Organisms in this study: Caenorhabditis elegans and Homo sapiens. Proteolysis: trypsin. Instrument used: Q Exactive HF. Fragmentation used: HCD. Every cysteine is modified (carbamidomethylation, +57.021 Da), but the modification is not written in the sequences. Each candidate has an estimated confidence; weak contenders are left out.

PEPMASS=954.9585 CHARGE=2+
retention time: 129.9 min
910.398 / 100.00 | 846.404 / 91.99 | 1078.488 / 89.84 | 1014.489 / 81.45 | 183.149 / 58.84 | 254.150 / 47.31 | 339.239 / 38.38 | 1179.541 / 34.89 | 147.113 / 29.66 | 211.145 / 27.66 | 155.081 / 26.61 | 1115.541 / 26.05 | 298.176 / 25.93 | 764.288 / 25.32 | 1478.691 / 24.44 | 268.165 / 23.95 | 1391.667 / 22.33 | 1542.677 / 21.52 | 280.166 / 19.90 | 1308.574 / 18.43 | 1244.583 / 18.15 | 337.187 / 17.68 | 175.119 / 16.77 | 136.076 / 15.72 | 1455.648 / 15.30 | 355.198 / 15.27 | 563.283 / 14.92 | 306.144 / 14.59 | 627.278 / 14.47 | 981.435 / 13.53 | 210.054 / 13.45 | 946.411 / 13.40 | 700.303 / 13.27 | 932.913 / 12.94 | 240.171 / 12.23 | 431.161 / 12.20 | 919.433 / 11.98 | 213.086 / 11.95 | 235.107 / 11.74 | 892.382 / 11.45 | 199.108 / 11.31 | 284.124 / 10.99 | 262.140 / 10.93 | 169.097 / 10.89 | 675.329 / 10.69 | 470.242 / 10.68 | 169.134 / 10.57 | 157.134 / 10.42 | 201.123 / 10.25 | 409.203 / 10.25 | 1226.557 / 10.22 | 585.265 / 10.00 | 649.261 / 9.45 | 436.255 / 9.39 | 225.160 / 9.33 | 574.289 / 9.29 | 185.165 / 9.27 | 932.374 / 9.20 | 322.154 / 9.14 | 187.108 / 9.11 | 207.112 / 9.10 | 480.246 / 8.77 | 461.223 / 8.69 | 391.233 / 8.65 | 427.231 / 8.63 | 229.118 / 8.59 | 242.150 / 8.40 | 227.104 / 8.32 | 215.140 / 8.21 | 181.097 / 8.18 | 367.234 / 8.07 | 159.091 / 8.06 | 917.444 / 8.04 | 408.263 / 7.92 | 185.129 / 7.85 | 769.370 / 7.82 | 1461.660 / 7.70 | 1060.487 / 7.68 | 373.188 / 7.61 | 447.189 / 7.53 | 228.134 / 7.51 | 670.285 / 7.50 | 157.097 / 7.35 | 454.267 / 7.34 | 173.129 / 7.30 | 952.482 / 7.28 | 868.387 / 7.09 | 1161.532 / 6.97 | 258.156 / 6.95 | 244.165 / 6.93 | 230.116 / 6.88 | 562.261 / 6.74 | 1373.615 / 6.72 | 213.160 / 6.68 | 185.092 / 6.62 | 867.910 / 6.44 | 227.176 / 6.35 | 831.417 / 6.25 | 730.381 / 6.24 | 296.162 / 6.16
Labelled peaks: [(147.113, "y1"), (157.097, "b2"), (254.150, "b3"), (262.140, "y2"), (268.165, "int GPL"), (280.166, "int PLS-H2O"), (284.124, "int PGE"), (298.176, "int PLS"), (339.239, "a4"), (355.198, "int GPLS"), (367.234, "b4"), (409.203, "y3"), (431.161, "int PGEM[Oxidation]"), (436.255, "b5-H2O"), (454.267, "b5"), (480.246, "y4"), (563.283, "y5-CH4SO"), (574.289, "int PLSFE"), (627.278, "y5"), (649.261, "int PGEM[Oxidation]AF"), (730.381, "b7"), (831.417, "b8"), (846.404, "y8-CH4SO"), (867.910, "y16-H2O^2+"), (868.387, "y16-NH3^2+"), (892.382, "y8-H2O"), (910.398, "y8"), (981.435, "y9"), (1014.489, "y10-CH4SO"), (1060.487, "y10-H2O"), (1078.488, "y10"), (1115.541, "y11-CH4SO"), (1161.532, "y11-H2O"), (1179.541, "y11"), (1244.583, "y12-CH4SO"), (1308.574, "y12"), (1455.648, "y13"), (1542.677, "y14")]
Putative IDs:
1. VGPLSFETPAPGEM[Oxidation]AFDK, 0.90
2. VGPLSFETPAP[Oxidation]GEMAFDK, 0.05
The doubt is over which residue is modified.
Mass error: +2.6 ppm
Bond coverage: 14 of 17
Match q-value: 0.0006
Neutral mass: 1907.902 Da
Order not shown by the fragments: V1-G2, P11-E13